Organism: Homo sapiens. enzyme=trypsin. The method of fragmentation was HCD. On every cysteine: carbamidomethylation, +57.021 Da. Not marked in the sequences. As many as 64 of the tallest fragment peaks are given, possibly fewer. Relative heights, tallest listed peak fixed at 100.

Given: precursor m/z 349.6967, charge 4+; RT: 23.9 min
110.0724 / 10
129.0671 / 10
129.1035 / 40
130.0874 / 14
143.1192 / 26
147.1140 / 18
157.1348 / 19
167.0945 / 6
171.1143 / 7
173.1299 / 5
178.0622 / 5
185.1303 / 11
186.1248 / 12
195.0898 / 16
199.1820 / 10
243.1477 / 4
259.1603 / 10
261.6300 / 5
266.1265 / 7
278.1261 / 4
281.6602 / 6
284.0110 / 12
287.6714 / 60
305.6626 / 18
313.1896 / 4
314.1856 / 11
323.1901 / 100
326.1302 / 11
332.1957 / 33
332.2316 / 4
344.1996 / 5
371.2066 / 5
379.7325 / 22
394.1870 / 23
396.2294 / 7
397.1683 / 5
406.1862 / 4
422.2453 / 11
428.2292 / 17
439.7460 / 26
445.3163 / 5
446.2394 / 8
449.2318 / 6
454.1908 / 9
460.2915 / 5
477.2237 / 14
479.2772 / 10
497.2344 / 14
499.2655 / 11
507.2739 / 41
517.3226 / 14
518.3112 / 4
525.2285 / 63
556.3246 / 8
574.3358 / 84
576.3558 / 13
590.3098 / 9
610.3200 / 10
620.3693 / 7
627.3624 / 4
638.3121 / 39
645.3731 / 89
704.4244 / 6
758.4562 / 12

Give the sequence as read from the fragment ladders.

Precursor (4+) at m/z 349.6967: neutral mass 1394.758 Da.

y ions, from the C-terminus, starting at water plus a proton (19.018):
y1 147.1140: +128.0962 = K
y ion 332.1957: +185.0817 = tentatively A + N, or G + Q, order unknown
y ion 460.2915: +128.0958 = K
y ion 574.3358: +114.0443 = a mass that would fit N, or G + G
y ion 645.3731: +71.0373 = A
y ion 758.4562: +113.0831 = L/I
From the end of the y ladder to the whole peptide (MH+): 637.31 = an unread stretch

b series, reading in from the N-terminus, initial value a proton (1.007):
b ion 326.1302: +325.1229 = an unread stretch
b ion 397.1683: +71.0381 = A
b ion 454.1908: +57.0225 = G
b ion 525.2285: +71.0377 = A
b ion 638.3121: +113.0836 = L/I

Result: [325.1229]AGALLA[114.0443]K[185.0817]K, incomplete where a mass is shown. Mass does not tell L from I, so L stands for either.

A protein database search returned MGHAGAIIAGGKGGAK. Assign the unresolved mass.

Gap 325.1229 -> MGH (325.121)
Gap 114.0443 -> GG (114.043)
Gap 185.0817 -> GGA (185.080)
Its calculated mass is 1394.745 Da, and the precursor gives 1394.758.

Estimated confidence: 99%
Explained peaks: 110.0724 imm H; 129.0671 int. AG; 129.1035 y1-H2O; 130.0874 y1-NH3; 147.1140 y1; 157.1348 int. AI-CO; 167.0945 int. GH-CO; 185.1303 int. AI; 186.1248 int. GK; 195.0898 int. GH; 243.1477 int. GGK; 259.1603 y6++; 266.1265 int. GHA; 287.6714 y7++; 313.1896 int. AGAI; 314.1856 y4-H2O; 323.1901 y8++; 326.1302 b3; 332.1957 y4; 379.7325 y9++; 397.1683 b4; 422.2453 y15+++; 454.1908 b5; 460.2915 y5; 497.2344 a6; 525.2285 b6; 574.3358 y7; 610.3200 a7; 638.3121 b7; 645.3731 y8; 758.4562 y9